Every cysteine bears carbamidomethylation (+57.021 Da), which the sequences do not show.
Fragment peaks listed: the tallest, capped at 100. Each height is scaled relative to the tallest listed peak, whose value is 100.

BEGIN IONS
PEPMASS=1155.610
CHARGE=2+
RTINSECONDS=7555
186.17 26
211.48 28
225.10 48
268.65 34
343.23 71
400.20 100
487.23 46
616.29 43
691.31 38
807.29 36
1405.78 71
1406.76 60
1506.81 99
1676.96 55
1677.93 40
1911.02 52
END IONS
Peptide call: YVHSFGLTPNYIVFVETPVK
Probability correct: 90%
Could also be: none
Modifications: none | Backbone bonds with an ion: 7 of 19 | Protein match: Retinoid isomerohydrolase (RPE65, Q16518) | Location: 239-258 | Precursor neutral mass: 2309.205 Da | Order not shown by the fragments: Y1-H3, P9-T17, P18-K20
Annotated peaks:
400.20,b3
1506.81,y13
343.23,y3
1405.78,y12
1676.96,y15
1911.02,y17
225.10,int(HS)
487.23,b4
616.29,b5-H2O
691.31,b6

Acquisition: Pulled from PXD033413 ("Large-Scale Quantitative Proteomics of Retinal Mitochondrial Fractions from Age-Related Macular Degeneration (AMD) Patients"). Organism(s): Homo sapiens. Protease used: trypsin. Note that the instrument was Orbitrap Fusion Lumos.